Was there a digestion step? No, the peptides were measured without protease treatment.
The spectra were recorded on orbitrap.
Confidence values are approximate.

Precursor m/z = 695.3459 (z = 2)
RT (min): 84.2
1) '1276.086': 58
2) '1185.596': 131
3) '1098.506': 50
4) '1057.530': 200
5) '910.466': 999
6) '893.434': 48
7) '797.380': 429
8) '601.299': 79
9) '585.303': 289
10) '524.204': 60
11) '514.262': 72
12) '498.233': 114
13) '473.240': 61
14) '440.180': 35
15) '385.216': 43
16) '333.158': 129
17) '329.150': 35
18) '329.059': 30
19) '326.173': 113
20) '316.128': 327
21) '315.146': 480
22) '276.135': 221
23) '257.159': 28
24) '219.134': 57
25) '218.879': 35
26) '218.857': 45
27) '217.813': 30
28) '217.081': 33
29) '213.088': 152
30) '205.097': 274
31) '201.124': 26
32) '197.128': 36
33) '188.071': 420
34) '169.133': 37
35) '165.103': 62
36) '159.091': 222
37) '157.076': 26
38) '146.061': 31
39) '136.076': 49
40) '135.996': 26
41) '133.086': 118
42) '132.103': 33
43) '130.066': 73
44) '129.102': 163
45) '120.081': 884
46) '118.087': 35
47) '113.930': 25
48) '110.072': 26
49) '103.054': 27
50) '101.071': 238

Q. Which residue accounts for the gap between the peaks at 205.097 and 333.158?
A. Gap 128.061: glutamine (Q), residue mass 128.059.

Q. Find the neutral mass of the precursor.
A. Evaluating 2 × (m/z − 1.00728) gives 1388.677 Da.

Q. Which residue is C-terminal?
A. W, that is, tryptophan.

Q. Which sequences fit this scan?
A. KQQEAPDLFQW
Match probability: 0.99

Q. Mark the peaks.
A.
* 205.10 = y1
* 333.16 = y2
* 257.16 = b2
* 385.22 = b3
* 514.26 = b4
* 585.30 = b5
* 797.38 = b7
* 910.47 = b8
* 1057.53 = b9
* 1185.60 = b10
* 315.15 = y2-H2O
* 316.13 = y2-NH3
* 893.43 = b8-NH3
* 213.09 = int PD
* 276.14 = int FQ
* 326.17 = int PDL
* 473.24 = int PDLF
* 601.30 = int PDLFQ
* 101.07 = Imm-Q
* 120.08 = Imm-F
* 159.09 = Imm-W

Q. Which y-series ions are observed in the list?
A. y1 and y2.